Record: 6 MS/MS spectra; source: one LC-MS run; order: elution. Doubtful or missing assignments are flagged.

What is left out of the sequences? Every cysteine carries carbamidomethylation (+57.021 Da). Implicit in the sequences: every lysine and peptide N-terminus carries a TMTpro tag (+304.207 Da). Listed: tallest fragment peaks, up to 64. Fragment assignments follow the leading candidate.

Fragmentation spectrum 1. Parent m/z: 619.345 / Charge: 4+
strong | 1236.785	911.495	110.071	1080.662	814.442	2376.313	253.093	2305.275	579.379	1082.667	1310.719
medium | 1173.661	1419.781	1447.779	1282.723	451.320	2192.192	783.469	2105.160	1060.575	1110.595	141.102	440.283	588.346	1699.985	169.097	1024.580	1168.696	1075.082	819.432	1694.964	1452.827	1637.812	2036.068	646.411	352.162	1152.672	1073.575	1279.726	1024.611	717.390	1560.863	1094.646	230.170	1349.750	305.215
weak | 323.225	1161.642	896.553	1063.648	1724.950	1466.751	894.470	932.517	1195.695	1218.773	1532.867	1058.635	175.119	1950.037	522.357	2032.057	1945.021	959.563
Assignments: none made
Call: unidentified

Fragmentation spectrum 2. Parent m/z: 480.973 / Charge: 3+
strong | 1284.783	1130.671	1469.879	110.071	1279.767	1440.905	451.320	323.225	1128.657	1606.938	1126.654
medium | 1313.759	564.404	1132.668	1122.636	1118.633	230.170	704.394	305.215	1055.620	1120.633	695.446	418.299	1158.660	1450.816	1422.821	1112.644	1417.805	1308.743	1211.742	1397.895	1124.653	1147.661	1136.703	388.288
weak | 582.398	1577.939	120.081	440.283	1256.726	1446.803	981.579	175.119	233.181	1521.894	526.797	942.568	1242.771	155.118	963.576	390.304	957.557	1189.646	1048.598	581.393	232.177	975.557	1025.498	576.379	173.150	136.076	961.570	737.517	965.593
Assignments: none made
Call: none found

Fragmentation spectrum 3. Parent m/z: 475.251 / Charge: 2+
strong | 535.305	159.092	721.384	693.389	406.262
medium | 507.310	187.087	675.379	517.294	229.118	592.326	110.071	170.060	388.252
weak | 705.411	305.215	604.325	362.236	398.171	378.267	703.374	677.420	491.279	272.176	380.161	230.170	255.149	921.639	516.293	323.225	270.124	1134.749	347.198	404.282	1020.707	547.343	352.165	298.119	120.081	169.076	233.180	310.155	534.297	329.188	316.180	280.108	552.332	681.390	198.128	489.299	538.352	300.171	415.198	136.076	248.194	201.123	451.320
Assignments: none made
Call: unknown

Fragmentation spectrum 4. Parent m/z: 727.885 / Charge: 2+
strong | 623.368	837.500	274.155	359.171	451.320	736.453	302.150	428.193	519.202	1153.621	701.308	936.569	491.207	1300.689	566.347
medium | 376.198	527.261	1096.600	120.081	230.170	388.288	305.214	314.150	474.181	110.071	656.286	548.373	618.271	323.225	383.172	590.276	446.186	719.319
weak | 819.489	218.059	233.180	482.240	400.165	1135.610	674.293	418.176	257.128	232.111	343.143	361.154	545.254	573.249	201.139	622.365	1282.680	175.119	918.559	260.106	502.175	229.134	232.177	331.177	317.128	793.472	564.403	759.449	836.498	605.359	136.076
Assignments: none made
Call: no confident match

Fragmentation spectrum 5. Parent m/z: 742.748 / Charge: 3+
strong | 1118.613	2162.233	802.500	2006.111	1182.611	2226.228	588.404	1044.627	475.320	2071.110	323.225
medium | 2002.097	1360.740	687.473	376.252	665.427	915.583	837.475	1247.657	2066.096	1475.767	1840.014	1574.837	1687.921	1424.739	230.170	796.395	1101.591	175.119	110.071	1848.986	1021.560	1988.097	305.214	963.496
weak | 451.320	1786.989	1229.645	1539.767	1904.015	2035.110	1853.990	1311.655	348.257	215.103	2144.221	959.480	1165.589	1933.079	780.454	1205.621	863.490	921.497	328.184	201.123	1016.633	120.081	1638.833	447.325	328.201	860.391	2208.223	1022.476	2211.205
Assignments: none made
Call: unassigned

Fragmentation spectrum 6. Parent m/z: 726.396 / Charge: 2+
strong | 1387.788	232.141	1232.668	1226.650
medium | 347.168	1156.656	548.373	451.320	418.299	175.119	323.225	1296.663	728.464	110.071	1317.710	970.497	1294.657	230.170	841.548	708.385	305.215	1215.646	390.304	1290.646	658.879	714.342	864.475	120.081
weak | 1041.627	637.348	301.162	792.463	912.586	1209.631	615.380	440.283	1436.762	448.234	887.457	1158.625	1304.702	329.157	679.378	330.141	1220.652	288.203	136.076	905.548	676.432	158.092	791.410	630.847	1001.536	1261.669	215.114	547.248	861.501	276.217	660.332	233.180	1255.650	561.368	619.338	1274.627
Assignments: none made
Call: not identified

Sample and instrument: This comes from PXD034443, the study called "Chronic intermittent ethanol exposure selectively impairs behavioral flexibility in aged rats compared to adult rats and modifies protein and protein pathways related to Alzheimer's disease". Organism of origin: Rattus norvegicus. The protein sample was treated with trypsin for digestion. Instrument: Q Exactive HF.